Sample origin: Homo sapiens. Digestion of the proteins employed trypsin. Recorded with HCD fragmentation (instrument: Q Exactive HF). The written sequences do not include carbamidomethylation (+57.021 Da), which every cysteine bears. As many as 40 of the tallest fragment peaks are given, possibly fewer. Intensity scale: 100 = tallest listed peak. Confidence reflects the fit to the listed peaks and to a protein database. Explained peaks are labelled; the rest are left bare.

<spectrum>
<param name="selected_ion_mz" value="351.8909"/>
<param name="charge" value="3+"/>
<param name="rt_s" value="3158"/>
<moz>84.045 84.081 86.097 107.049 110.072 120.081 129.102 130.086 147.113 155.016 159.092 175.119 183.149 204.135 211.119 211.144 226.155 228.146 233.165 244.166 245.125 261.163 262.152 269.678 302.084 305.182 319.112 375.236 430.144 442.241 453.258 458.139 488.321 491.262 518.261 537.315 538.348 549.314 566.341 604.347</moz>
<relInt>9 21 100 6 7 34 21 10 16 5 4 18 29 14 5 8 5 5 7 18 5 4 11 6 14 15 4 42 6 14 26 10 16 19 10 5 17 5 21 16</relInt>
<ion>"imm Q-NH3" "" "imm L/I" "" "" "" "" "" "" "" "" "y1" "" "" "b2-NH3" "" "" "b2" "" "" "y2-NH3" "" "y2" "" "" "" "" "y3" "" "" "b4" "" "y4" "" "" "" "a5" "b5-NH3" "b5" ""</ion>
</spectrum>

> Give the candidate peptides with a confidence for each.
ARPQLILSR, probability 99%

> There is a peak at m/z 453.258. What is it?
You are looking at b4 at m/z 453.258, which corresponds to the first 4 residues (ARPQ), charge 1+.

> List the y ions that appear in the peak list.
y1, y2, y3 and y4.

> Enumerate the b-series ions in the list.
b2, b4 and b5.

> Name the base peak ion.
The ion observed at m/z 86.097 is imm L/I. It represents the immonium ion of leucine or isoleucine.